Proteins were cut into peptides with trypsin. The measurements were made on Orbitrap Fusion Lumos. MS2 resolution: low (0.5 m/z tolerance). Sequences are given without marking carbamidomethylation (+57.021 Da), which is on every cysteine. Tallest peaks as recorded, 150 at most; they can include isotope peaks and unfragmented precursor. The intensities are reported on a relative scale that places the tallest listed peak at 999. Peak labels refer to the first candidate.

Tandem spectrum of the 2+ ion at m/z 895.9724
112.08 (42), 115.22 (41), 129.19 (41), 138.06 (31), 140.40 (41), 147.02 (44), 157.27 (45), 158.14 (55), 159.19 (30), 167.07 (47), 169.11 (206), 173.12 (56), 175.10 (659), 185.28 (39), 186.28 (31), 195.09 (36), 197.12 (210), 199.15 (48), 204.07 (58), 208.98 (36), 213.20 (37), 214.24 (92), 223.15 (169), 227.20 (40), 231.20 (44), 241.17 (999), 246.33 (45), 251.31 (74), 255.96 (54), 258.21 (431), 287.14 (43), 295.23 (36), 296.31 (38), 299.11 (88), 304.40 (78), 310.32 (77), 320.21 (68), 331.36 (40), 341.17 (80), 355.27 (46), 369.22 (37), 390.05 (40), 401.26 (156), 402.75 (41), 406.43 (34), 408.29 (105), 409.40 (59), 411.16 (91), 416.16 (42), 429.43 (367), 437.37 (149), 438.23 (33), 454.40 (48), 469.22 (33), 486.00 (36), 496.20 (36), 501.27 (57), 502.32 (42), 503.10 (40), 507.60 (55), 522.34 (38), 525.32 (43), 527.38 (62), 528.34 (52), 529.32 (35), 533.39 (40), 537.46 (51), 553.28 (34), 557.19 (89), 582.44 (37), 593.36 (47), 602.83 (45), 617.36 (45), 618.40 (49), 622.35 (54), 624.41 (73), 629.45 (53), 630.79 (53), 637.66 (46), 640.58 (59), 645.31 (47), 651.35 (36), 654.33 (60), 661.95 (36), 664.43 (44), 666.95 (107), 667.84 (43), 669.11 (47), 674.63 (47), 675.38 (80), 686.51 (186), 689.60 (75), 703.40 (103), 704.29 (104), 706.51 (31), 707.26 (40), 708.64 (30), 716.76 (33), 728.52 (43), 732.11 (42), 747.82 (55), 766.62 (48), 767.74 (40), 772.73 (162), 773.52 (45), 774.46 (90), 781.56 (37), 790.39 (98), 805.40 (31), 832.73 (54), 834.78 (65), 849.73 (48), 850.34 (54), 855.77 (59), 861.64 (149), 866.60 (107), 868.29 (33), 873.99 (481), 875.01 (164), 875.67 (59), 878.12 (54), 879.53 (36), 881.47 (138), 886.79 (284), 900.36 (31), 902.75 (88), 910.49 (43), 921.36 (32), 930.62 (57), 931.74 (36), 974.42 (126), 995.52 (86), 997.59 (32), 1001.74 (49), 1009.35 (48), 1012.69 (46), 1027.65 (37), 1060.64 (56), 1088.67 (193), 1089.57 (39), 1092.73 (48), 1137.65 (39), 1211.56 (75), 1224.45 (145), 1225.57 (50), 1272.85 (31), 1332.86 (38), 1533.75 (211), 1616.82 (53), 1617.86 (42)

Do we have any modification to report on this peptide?
None.

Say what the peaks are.
158.14 [y1-NH3], 175.10 [y1], 241.17 [b2-NH3], 258.21 [b2], 287.14 [y2-NH3], 355.27 [b3], 437.37 [b4-NH3], 438.23 [b4-NH3 13C], 454.40 [b4], 654.33 [b6], 703.40 [y7], 790.39 [y8], 861.64 [y9], 886.79 [prec-H2O(2+)], 930.62 [b8], 931.74 [b8 13C], 974.42 [y10], 1001.74 [b9], 1088.67 [b10], 1089.57 [b10 13C], 1137.65 [y11], 1224.45 [y12], 1533.75 [y15], 1616.82 [b16], 1617.86 [b16 13C]

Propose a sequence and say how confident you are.
TRPVISYLASPGGTSER
Conf.: 99%
Lower-ranked matches: none

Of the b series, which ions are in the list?
b2, b3, b4, b6, b8, b9, b10 and b16.

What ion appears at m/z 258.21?
You are looking at b2 at m/z 258.21, which corresponds to the first 2 residues (TR), charge 1+.